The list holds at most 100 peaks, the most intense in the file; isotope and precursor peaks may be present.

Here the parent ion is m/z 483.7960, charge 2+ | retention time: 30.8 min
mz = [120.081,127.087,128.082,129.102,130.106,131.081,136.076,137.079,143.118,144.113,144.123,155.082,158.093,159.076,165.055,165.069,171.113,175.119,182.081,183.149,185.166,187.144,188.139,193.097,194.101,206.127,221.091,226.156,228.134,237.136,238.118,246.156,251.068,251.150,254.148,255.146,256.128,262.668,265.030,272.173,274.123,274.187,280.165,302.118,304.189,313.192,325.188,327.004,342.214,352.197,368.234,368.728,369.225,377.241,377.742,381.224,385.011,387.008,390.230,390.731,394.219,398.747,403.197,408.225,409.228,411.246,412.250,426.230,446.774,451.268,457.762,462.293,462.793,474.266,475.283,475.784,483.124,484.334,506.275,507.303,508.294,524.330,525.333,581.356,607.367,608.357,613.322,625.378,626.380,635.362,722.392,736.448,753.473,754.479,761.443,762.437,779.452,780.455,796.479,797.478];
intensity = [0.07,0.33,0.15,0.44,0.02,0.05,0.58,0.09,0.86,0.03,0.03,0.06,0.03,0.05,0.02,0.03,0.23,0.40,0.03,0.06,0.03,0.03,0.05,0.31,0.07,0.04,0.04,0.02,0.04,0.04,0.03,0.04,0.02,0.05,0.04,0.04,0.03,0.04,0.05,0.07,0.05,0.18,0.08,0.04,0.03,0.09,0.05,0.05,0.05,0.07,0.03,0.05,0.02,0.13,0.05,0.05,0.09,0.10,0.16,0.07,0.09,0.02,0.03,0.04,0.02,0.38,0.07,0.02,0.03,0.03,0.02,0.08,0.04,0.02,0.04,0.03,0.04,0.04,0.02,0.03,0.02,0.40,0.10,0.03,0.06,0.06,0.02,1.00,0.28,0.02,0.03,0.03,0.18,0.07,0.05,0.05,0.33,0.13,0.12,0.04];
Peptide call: GLK[Carbamyl]TLHVR - 0.90
Modifications: carbamylation on K3 | Explained intensity: 55% | Bonds covered: 6 of 7 | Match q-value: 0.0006 | Taxon: Salpingoeca rosetta | Precursor neutral mass: 965.577 Da
Fragment ions: 143.118 a2, 144.123 a2 iso1, 158.093 y1-17, 171.113 b2, 175.119 y1, 237.136 HV internal, 251.150 LH internal, 262.668 y4^2+, 274.187 y2, 304.189 y5-18^2+, 313.192 y5^2+, 325.188 b3-17, 342.214 b3, 352.197 TLH internal, 390.230 y6-17^2+, 390.731 y6-17^2+ iso1, 394.219 y3-17, 398.747 y6^2+, 411.246 y3, 412.250 y3 iso1, 426.230 b4-17, 446.774 y7-17^2+, 451.268 TLHV internal, 475.283 p-17^2+, 475.784 p-17^2+ iso1, 507.303 y4-17, 524.330 y4, 525.333 y4 iso1, 607.367 y5-18, 608.357 y5-17, 625.378 y5, 626.380 y5 iso1, 779.452 y6-17, 780.455 y6-17 iso1, 796.479 y6, 797.478 y6 iso1

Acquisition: The study examines the function and protein binding partners of the bacterial sulfonolipid IOR-1A, an inhibitor of rosette formation in the choanoflagellate Salpingoeca rosetta. Synthetic photoaffinity IOR probes were applied to live cells or lysates of S. rosetta and of the bacteria Algoriphagus machipongonensis and Echinicola pacifica. After UV crosslinking, probe-bound proteins were enriched and identified by chemical proteomics. Protease: trypsin.